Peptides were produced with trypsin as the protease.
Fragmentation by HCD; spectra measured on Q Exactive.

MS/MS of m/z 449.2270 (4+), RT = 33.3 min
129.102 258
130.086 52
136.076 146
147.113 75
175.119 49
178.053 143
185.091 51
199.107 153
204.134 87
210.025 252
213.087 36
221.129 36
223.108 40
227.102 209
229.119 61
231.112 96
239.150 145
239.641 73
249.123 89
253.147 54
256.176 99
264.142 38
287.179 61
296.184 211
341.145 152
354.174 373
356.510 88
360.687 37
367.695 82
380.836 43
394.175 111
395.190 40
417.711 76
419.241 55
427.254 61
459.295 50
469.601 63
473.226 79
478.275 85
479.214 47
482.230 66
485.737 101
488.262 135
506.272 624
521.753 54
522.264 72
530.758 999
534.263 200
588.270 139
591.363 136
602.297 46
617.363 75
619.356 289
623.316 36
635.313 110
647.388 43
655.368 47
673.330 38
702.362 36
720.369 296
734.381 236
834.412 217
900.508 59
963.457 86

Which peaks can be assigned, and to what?
129.102 → y1-H2O
130.086 → y1-NH3
136.076 → Y immonium
147.113 → y1
185.091 → internal DP-CO
199.107 → internal PT
213.087 → internal DP
227.102 → internal PE
229.119 → internal LD
239.150 → b2-NH3
256.176 → b2
341.145 → internal PEN
354.174 → y9 3+
360.687 → y6 2+
367.695 → b6 2+
394.175 → y3
417.711 → y7 2+
419.241 → b3
473.226 → y8-H2O 2+
478.275 → a4
479.214 → internal YSLD
482.230 → y8 2+
488.262 → b4-H2O
506.272 → b4
521.753 → y9-H2O 2+
522.264 → y4
530.758 → y9 2+
588.270 → y10 2+
591.363 → a5
619.356 → b5
623.316 → y5
702.362 → y6-H2O
720.369 → y6
734.381 → b6
834.412 → y7
963.457 → y8

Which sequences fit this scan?
VRYSLDPENPTKSC(cam)K
How sure: 99%

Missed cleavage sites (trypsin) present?
2 in total, after R2 and K12.

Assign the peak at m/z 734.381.
The peak at m/z 734.381 belongs to b6, i.e. the first 6 residues (VRYSLD), charge 1+.

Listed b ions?
b2, b3, b4, b5 and b6.

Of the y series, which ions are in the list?
y1, y3, y4, y5, y6, y7, y8, y9 and y10.